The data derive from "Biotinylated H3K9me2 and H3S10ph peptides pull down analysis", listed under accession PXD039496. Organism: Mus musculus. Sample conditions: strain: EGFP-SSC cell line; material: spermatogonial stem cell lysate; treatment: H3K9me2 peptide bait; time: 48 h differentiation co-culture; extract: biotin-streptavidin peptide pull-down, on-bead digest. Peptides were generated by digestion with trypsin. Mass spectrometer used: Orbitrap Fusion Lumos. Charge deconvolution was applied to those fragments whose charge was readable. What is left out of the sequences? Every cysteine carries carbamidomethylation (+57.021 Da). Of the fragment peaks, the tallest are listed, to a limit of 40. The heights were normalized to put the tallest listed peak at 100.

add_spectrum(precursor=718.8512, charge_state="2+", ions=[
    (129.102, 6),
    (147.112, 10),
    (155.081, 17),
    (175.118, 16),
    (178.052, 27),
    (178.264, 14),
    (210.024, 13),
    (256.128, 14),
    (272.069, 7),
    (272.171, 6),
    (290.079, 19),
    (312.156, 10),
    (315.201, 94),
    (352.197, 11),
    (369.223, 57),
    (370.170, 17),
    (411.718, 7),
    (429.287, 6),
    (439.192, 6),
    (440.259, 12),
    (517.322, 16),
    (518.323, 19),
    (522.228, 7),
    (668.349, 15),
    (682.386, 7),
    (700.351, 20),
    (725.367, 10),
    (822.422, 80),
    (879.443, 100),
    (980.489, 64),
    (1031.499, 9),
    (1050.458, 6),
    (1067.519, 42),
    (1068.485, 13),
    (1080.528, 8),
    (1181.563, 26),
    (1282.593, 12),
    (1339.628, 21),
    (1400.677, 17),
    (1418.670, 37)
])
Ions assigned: 175.118 = y1 +R, 272.171 = y2 +P, 369.223 = y3 +P, 440.259 = y4 +A, 668.349 = y6 +PM, 725.367 = y7 +G, 822.422 = y8 +P, 411.718 = y8++, 879.443 = y9 +G, 980.489 = y10 +T, 1067.519 = y11 +S, 1181.563 = y12 +N, 1282.593 = y13 +T, 1339.628 = y14 +G, 155.081 = b2 +PG, 256.128 = b3 +T, 370.170 = b4 +N, 1068.485 = b12, 352.197 = y3-NH3, 439.192 = b5-H2O, 1050.458 = b12-H2O
ID: PGTNSTGPGPMAPPR
Reliability: 99%
Could also be: none close
PTMs: none; Molecular formula: C60H97N19O20S; Calculated mass: 1435.6878 Da; Precursor error: +0.0 ppm; Protein: Transcription intermediary factor 1-beta (Trim28, Q62318); Location: 414-428; Observed mass: 1435.688 Da; Order not shown by the fragments: P10-M11